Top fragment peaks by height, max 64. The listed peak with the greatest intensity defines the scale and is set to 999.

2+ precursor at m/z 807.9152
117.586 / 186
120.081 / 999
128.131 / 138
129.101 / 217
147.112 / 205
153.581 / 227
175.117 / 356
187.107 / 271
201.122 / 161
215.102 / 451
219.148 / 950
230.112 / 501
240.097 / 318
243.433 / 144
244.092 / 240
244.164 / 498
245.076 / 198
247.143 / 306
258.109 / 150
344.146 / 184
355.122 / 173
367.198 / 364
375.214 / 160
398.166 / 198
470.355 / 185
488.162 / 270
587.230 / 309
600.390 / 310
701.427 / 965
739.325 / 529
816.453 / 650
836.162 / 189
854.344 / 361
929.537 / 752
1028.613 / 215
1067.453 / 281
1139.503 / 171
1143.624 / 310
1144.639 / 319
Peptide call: VDEQDVIDTPSLKR
How sure: 99%
Modified residues: none
Calculated mass: 1613.8261 Da
Mass error: -6.3 ppm
Bond coverage: 9 of 13
Taxon: Nitrospira moscoviensis
Matched peaks: y1 = 175.117, a2 = 187.107, b2 = 215.102, b3 = 344.146, int(DEQD) = 488.162, b5 = 587.230, y5 = 600.390, y6 = 701.427, y7 = 816.453, y8 = 929.537, y9 = 1028.613, y10 = 1143.624
Likely interfering peptide: FVTGAANVDGAEDGYK, charge 2, m/z 807.37; its peaks: y1 = 147.112, b2 = 247.143, y3 = 367.198, y7 = 739.325, y8 = 854.344, y10 = 1067.453

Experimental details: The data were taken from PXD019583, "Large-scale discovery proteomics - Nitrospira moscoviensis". Sample species: Nitrospira moscoviensis. Recorded for this sample: run type: fraction series; strain: M-1; genome: NZ_CP011801.1; material: cells; medium: NOB mineral salts medium with nitrite; setting: membrane bioreactor, steady state; extract: soluble protein fraction, high pH reversed-phase fractionated; fraction: high pH fraction 2. The digestion used trypsin. Instrument = Q Exactive.